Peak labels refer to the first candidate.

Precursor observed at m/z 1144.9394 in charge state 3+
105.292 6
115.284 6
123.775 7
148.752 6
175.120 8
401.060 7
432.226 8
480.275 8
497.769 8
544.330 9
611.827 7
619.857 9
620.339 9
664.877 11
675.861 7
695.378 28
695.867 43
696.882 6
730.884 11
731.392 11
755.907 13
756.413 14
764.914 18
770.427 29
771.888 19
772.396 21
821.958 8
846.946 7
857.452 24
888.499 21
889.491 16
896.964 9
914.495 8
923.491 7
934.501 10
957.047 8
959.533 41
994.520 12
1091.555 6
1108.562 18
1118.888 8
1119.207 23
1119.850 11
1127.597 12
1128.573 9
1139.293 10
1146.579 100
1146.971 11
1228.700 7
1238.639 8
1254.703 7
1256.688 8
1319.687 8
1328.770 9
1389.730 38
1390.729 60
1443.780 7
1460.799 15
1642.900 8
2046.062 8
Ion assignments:
mz,ion
1390.729,y13 isotope
959.533,b9
1389.730,y13
770.427,y7
695.378,y13(2+)
857.452,y8
888.499,b8
772.396,b7-NH3
1108.562,y10
764.914,b15(2+)
1460.799,y14
756.413,b15-NH3(2+)
755.907,b15-H2O(2+)
994.520,y9
731.392,y14(2+) isotope
730.884,y14(2+)
620.339,b12-NH3(2+)
544.330,y5
619.857,b12-H2O(2+)
175.120,y1
497.769,y9(2+)
1256.688,b12
480.275,b9(2+)
432.226,b4
1443.780,y28-H2O(2+)
Candidate: SSTRPFLVAPSIANSITTEAPAINHSPELANAR (confidence 90%)
Chemical formula: C149H242N44O49
Calculated mass: 3431.7797 Da
Cleavages seen: 13 of 32
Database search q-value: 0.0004
Measured neutral mass: 3431.796 Da
Peptide ends: one end was not made by the enzyme
Order taken from the database: S1-R4, P5-V8, P10-I12, A13-S15, I16-E19, P21-I23, P27-E28, L29-A32

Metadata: Taxon: Saccharomyces cerevisiae. Percoll-gradient purified mitochondria from YPGlyA-grown cells, guanidine lysis, acetone precipitation, tryptic digestion; Evosep One with Orbitrap Exploris 480, DDA positive mode; searches include phosphoadenosine (HKSTY) and phosphorylation variable modifications. Recorded for this sample: material: mitochondria; genotype: fmp40 deletion; method: Orbitrap Exploris 480, DDA positive mode. Digestion enzyme: trypsin. Which fragmentation method? HCD.